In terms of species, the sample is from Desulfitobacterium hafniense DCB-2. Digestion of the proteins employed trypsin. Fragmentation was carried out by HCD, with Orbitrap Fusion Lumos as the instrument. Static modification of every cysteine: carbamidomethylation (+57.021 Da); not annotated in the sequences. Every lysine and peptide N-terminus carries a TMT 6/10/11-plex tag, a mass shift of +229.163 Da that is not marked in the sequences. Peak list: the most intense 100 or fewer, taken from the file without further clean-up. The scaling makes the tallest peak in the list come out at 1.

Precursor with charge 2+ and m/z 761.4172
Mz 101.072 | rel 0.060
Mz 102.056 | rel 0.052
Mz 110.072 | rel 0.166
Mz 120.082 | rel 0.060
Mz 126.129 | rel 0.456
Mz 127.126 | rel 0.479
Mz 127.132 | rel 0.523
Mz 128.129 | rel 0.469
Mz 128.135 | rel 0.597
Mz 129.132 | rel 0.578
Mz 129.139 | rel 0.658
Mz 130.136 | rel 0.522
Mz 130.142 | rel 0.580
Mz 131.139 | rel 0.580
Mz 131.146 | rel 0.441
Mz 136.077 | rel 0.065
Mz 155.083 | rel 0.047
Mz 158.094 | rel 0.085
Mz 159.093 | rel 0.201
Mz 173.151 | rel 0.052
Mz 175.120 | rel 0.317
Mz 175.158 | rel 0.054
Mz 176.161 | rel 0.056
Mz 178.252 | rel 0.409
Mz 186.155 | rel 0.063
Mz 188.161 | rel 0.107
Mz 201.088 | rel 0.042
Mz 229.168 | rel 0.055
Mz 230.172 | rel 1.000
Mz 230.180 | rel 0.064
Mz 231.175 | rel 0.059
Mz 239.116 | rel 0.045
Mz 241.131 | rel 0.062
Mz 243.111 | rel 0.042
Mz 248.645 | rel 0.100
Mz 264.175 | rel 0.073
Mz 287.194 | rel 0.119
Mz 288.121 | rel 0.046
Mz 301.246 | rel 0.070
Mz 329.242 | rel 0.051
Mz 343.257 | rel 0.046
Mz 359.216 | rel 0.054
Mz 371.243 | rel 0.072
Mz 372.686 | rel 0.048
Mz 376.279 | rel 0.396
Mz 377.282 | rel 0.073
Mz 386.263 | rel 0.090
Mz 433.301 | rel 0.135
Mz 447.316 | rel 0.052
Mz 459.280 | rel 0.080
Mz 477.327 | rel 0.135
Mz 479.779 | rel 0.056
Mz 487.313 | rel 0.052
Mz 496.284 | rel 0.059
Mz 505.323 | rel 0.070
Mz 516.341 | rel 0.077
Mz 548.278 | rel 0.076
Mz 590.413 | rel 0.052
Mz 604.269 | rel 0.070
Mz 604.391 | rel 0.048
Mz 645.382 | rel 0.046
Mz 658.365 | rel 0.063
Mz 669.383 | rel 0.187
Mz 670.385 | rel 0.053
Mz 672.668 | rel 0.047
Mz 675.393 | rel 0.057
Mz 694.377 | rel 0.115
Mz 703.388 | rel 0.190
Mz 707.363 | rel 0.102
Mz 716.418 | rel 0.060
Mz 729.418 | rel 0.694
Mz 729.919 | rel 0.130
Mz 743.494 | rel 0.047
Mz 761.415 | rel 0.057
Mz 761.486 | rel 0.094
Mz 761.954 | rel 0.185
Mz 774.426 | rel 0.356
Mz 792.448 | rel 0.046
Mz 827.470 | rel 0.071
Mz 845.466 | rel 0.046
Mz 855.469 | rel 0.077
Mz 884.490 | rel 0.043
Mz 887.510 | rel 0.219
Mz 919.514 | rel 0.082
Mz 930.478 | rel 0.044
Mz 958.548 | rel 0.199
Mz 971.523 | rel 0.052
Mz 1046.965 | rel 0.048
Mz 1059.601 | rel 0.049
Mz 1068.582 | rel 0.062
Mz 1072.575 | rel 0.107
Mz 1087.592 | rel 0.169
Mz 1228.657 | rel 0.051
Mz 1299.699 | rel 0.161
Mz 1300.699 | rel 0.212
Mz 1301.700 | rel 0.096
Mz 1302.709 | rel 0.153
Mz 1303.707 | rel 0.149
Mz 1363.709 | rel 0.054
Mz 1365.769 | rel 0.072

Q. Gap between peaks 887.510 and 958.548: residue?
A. A difference of 71.038 is observed; it matches alanine (A), residue mass 71.037.

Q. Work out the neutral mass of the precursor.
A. Taking the proton mass 1.00728 off the m/z and then multiplying by 2 gives 1520.820 Da.

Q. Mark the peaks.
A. 102.06 imm. E, 126.13 reporter, 127.13 reporter, 127.13 reporter, 128.13 reporter, 128.14 reporter, 129.13 reporter, 129.14 reporter, 130.14 reporter, 130.14 reporter, 131.14 reporter, 131.15 reporter, 158.09 y1-NH3, 175.12 y1, 230.17 tag ion, 231.18 tag ion isotope, 287.19 b1, 371.24 y3-CH4SO, 386.26 b2, 487.31 b3, 675.39 a5, 703.39 b5, 729.42 p-CH4SO 2+, 729.92 p-CH4SO 2+ isotope, 761.42 p 2+, 774.43 b6, 884.49 y8-CH4SO, 887.51 b7, 930.48 y8-H2O, 958.55 b8, 971.52 y9-CH4SO, 1059.60 a9, 1072.58 y10-CH4SO, 1087.59 b9

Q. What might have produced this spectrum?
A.
1. GVTSEALAELM[Oxidation]R: 99%

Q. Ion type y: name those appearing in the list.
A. y1.

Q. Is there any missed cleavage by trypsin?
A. Zero.

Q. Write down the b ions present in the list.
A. b1, b2, b3, b5, b6, b7, b8 and b9.